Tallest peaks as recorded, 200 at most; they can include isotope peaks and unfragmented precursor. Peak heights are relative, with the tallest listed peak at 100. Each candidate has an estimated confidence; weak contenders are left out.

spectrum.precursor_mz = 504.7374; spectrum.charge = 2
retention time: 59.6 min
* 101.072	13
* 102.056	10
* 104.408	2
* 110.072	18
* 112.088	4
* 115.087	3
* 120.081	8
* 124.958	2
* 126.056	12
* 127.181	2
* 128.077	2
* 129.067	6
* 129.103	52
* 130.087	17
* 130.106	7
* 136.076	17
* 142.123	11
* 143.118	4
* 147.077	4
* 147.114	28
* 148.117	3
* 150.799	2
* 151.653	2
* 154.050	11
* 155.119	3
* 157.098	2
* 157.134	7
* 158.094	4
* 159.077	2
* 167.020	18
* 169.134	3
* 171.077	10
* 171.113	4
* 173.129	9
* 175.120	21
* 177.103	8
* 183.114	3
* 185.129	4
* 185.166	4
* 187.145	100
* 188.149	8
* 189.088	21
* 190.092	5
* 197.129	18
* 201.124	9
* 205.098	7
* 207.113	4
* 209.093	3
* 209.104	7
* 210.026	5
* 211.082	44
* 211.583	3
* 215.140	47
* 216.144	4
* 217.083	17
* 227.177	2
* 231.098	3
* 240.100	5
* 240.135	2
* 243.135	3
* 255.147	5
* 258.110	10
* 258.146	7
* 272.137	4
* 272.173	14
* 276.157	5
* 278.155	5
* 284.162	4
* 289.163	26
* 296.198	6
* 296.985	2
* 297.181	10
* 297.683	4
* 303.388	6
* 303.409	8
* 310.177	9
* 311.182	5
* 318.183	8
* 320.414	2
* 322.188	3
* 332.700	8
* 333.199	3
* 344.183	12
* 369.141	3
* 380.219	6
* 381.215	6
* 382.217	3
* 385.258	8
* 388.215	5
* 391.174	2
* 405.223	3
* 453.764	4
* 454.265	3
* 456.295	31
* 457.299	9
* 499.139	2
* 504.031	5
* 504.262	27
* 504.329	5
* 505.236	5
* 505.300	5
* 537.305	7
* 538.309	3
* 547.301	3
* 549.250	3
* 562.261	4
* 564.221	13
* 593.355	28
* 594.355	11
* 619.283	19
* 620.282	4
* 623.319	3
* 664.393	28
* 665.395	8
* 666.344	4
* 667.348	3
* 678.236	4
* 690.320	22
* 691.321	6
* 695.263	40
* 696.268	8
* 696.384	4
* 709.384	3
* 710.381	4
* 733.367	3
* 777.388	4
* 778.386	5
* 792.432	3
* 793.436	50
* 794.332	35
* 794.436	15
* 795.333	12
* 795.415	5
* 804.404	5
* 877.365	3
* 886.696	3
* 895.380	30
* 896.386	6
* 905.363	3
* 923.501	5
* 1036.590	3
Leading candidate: ITVMC[+57.0215]DNR (99%)
Theoretical neutral mass: 1007.4528 Da; Mass error: +7.3 ppm; Matched intensity: 28%; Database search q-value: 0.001; Protein: Beta-glucuronidase (betaGlu, Q9V9T9); Location: 192-199; Protein's organism: Drosophila melanogaster; Precursor neutral mass: 1007.460 Da; Order taken from the database: C5-D6
Ion assignments: imm R-NH3 112.088, y1-NH3 158.094, y1 175.120, a2 187.145, a2 isotope 188.149, b2-H2O 197.129, b2 215.140, b2 isotope 216.144, y2-NH3 272.137, y2 289.163, b3-H2O 296.198, y4 564.221, y5-NH3 678.236, y5 695.263, y5 isotope 696.268, y6 794.332, y6 isotope 795.333, y7-H2O 877.365, y7 895.380, y7 isotope 896.386
Probable second peptide in the scan: TLEAHALPR (2+, m/z 504.29): y2 272.173, b3 344.183, y3 385.258, y4 456.295, y5 593.355, b6 623.319, y6 664.393, y7 793.436

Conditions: Origin (species): Drosophila melanogaster. Digest: trypsin. Fragmented by HCD.